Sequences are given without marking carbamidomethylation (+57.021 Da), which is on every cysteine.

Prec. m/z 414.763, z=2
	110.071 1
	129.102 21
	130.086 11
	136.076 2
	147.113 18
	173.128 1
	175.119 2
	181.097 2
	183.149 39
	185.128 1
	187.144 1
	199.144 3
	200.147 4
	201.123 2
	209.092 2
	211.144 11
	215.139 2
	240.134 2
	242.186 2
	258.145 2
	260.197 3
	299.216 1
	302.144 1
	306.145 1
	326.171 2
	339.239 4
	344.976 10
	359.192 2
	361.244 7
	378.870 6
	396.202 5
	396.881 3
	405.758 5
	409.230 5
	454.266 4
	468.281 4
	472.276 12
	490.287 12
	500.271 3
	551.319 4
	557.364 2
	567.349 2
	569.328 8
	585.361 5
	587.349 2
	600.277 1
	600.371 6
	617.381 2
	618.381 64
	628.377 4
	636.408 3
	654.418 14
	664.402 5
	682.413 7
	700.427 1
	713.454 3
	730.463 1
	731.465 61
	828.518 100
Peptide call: PLKETIK - 99%
PTMs: none | Chemical formula: C38H69N9O11 | Share of listed intensity explained: 84% | Bonds covered: 6 of 6 | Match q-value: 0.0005 | Protein match: ATP synthase F(1) complex subunit beta, mitochondrial (ATP5F1B, P06576) | Organism: Homo sapiens | Measured neutral mass: 827.511 Da | Termini: one end was not made by the enzyme | Order not fixed by the main ion series: none
Explained peaks:
129.102	y1-H2O+
130.086	y1-NH3+
147.113	y1+
183.149	a2+
187.144	internal-TI-CO
211.144	b2+
215.139	internal-TI
240.134	internal-KE-H2O
242.186	y2-H2O+
258.145	internal-KE
260.197	y2+
339.239	b3+
359.192	internal-KET
361.244	y3+
405.758	prec-H2O++
468.281	b4+
472.276	y4-H2O+
490.287	y4+
551.319	b5-H2O+
569.328	b5+
600.371	y5-H2O+
618.381	y5+
654.418	a6+
664.402	b6-H2O+
682.413	b6+
713.454	y6-H2O+
731.465	y6+
828.518	prec+

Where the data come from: Biological source: Homo sapiens. Affinity purification-mass spectrometry of Twin-Strep-tagged PD-1 expressed in Jurkat T cells to define the PD-1 interactome after contact with Raji B cells, with or without PD-L1 and the superantigen SEE. Cells were lysed before or 2 and 5 min after contact, with untagged PD-1 Jurkat cells as specificity controls, in three biological replicates. The runs here are peak lists from data-dependent runs used for spectral library building. Conditions of this sample: strain: Jurkat T cells with Raji B cells; material: cell lysate; extract: Strep-Tactin affinity purification of PD-1 complexes. The peptides come from proteins digested with trypsin. Measured on Orbitrap Fusion Lumos. Where isotope peaks gave a fragment's charge, it was converted to its singly charged m/z.